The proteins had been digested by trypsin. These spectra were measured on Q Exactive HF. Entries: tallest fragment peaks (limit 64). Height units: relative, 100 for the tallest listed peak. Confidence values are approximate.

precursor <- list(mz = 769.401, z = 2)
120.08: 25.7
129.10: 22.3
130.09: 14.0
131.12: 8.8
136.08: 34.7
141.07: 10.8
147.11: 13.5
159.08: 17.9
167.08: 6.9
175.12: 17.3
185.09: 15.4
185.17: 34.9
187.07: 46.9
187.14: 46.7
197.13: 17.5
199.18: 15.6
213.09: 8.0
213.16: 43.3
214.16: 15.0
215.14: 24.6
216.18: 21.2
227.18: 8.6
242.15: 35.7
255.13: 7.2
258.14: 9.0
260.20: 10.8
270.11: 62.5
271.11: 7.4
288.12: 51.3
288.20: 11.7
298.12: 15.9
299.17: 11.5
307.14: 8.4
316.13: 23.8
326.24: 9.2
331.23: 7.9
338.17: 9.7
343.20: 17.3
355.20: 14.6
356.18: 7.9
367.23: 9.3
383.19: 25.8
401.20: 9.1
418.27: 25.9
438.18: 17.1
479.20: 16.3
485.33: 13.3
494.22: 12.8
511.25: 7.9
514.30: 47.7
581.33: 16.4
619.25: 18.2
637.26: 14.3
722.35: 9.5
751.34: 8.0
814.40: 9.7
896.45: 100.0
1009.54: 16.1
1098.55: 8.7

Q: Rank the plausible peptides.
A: {"GETLQIPSMYSALK": 0.99}

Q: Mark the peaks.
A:
147.11 → y(1)
260.20 → y(2)
331.23 → y(3)
418.27 → y(4)
581.33 → y(5)
896.45 → y(8)
1009.54 → y(9)
187.07 → b(2)
288.12 → b(3)
401.20 → b(4)
129.10 → y(1)-H2O
130.09 → y(1)-NH3
270.11 → b(3)-H2O
383.19 → b(4)-H2O
511.25 → b(5)-H2O
159.08 → a(2)
298.12 → PSM-H2O internal
316.13 → PSM internal
343.20 → TLQ internal
637.26 → PSMYSA internal
136.08 → imm(Y)

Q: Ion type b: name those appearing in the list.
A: b2, b3 and b4.